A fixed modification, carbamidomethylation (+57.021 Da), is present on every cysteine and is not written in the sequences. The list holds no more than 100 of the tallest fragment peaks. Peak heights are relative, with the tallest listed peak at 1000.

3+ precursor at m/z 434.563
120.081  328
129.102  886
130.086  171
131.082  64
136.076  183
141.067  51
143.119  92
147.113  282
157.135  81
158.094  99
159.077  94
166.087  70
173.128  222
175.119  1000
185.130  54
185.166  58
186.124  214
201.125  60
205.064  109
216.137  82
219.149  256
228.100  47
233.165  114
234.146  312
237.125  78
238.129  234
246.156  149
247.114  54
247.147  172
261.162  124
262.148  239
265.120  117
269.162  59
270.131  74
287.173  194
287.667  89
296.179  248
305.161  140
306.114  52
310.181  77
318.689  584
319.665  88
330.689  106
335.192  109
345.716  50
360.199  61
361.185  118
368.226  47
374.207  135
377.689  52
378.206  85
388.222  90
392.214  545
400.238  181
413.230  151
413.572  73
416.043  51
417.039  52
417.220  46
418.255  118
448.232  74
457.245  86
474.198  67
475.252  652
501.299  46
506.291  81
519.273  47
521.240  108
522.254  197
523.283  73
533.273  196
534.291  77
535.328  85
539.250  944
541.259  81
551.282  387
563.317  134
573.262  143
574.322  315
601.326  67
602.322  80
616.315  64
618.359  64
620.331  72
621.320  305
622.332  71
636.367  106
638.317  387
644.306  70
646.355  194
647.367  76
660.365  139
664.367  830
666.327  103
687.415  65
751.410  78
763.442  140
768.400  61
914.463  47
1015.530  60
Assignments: y1-H2O at 129.10, y1-NH3 at 130.09, a2 at 131.08, imm Y at 136.08, b2-H2O at 141.07, y1 at 147.11, b2 at 159.08, y2-H2O at 216.14, y2 at 234.15, y5-CH4SO++ at 238.13, b3-H2O at 269.16, y5++ at 270.13, b3 at 287.17, y6-CH4SO++ at 287.67, M[Oxidation]GT internal at 306.11, y6++ at 319.67, y3 at 335.19, LVM[Oxidation] internal at 360.20, y4-H2O at 374.21, TYL internal at 378.21, b4 at 388.22, y4 at 392.21, p-CH4SO+++ at 413.23, LVM[Oxidation]G internal at 417.22, b9-H2O++ at 475.25, y5-H2O at 521.24, b5-H2O at 533.27, y5 at 539.25, b5 at 551.28, y6-CH4SO at 574.32, y6 at 638.32, b6-H2O at 646.36, b6 at 664.37, y7 at 751.41, b7 at 763.44, y8 at 914.46, y9 at 1015.53
Assignment: TGKTYLVM[Oxidation]GTSK
Probability correct: 0.99
Elemental formula: C56H96N14O19S
Calculated monoisotopic mass: 1300.6697 Da
Explained intensity: 51%
Backbone bonds with an ion: 10 of 11
Source protein: NTR domain-containing protein (A0A8C4F0G1)
Location: 401-412
Protein's organism: Dicentrarchus labrax
Residues whose order the peaks leave open: T1-G2
Likely co-fragmented peptide: RDDSVAPSTTVR, charge 3, m/z 435.23; its peaks: y1 at 175.12, b4 at 474.20, y5 at 563.32, b5 at 573.26, b6 at 644.31, y6 at 660.37

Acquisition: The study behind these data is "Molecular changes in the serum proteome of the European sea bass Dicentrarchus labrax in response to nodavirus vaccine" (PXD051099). The origin of the sample is Dicentrarchus labrax. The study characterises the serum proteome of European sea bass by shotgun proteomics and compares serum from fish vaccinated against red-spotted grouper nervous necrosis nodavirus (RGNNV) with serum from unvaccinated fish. Recorded for this sample: material: blood serum. The peptides come from proteins digested with trypsin. Mass spectrometer: Orbitrap Exploris 480.